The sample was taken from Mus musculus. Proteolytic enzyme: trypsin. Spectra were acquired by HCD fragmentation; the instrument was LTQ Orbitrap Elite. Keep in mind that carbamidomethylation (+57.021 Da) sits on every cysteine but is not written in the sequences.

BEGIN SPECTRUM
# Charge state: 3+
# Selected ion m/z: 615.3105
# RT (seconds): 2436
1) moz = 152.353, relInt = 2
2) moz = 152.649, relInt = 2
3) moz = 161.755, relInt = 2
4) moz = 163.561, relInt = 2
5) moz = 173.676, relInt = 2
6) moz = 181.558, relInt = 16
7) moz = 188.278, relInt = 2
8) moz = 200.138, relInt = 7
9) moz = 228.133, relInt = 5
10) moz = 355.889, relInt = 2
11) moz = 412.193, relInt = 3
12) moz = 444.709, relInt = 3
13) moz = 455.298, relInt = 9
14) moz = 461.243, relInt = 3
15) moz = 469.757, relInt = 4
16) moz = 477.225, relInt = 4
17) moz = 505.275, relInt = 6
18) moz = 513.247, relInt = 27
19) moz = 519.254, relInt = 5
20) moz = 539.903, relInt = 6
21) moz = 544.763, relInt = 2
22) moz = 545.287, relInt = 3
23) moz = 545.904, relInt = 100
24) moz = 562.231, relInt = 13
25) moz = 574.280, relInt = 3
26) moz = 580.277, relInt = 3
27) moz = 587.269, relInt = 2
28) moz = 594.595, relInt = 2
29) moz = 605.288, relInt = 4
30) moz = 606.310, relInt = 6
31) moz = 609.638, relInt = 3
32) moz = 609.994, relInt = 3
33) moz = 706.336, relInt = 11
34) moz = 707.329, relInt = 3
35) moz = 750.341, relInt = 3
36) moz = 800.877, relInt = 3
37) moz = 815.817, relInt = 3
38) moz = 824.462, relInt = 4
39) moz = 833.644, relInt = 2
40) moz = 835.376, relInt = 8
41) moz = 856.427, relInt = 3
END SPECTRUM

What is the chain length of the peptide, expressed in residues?
Peptide length = 17 residues.

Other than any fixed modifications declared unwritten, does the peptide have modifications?
No, nothing to report.

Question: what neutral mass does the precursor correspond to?
1842.910 Da, found by subtracting 1.00728 from the m/z and multiplying the difference by 3.

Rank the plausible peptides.
NLKVPSGQNAETQKTDN
Estimated confidence: 99%

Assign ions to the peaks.
477.23 is y4, 605.29 is y5, 706.34 is y6, 835.38 is y7, 228.13 is b2, 455.30 is b4, 824.46 is b8, 469.76 is b9^2, 505.28 is b10^2, 856.43 is b16^2, 444.71 is y8-18^2, 461.24 is b9-17^2, 200.14 is a2, 609.64 is parent-17^3

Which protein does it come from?
N-alpha-acetyltransferase 50 (Naa50, Q6PGB6), residues 153 to 169.

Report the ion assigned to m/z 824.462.
The peak at m/z 824.462 is assigned to b8, which represents the first 8 residues (NLKVPSGQ), charge 1+.